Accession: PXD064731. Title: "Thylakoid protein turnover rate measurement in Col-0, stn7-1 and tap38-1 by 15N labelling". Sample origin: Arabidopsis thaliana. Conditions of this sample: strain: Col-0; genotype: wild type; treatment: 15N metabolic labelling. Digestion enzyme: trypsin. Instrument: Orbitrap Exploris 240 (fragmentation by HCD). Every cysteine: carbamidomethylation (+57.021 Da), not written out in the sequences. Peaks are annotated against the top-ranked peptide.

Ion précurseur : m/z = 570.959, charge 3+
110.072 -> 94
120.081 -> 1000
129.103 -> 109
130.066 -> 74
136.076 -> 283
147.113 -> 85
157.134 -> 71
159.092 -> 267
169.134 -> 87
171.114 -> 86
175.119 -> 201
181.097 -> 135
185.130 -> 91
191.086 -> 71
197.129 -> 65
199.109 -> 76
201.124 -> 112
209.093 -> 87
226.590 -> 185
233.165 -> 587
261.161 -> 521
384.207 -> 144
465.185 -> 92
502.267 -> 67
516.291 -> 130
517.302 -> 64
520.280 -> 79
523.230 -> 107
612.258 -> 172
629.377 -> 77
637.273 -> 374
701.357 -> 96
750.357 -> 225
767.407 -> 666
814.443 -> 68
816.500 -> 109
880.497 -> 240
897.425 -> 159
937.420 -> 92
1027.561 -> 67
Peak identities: 120.08 (imm F), 136.08 (imm Y), 175.12 (y1), 199.11 (a2), 209.09 (b2-H2O), 520.28 (b5-H2O), 523.23 (y4), 637.27 (y5), 701.36 (b6), 750.36 (y6), 814.44 (b7), 897.43 (y7)
Proposed sequence: EPPTLYIFINCSTR
Confidence: 90%
Calculated monoisotopic mass: 1709.8447 Da | Matched intensity: 38% | Backbone bonds with an ion: 6 of 13 | Neutral mass: 1709.855 Da | Stretches of unproven order: E1-Y6, C11-T13